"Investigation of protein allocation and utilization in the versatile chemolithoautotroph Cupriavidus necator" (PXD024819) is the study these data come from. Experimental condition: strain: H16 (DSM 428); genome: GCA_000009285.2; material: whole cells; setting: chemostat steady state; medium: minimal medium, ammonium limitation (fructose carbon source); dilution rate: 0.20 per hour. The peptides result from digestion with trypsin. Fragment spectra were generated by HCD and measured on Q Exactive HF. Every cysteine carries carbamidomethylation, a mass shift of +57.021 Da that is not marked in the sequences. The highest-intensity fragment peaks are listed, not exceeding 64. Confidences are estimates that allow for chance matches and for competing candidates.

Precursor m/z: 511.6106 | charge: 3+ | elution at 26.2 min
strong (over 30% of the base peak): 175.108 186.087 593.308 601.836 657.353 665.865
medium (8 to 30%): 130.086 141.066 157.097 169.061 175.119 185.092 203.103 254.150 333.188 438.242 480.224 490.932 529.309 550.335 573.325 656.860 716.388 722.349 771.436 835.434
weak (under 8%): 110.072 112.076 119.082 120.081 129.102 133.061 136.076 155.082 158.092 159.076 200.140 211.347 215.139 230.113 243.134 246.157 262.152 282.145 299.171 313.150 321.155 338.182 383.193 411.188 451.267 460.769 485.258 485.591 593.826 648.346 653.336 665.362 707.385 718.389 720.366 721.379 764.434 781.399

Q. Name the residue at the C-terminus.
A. The residue is arginine (R).

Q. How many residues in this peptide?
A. Residues: 13.

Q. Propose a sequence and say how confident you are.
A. TTQGPQRVDVIYR
Confidence: 99%

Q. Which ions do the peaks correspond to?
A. 601.836 is y10++, 665.865 is y11++, 657.353 is y11-NH3++, 175.108 is a2, 573.325 is y9++, 716.388 is y12++, 550.335 is y4, 203.103 is b2, 175.119 is y1, 656.860 is y11-H2O++, 185.092 is b2-H2O, 333.188 is y5++, 460.769 is y7++, 665.362 is y5, 136.076 is immonium Y, 158.092 is y1-NH3, 451.267 is y3, 155.082 is internal GP, 321.155 is y2-NH3, 313.150 is b3-H2O, 230.113 is internal TQ, 764.434 is y6, 707.385 is y12-H2O++, 338.182 is y2
Likely interfering peptide: ANLELM[+15.9949]ASR, 2+, precursor 510.76. Ions: 186.087 is b2, 262.152 is y2, 299.171 is b3, 480.224 is y4, 593.308 is y5, 722.349 is y6, 835.434 is y7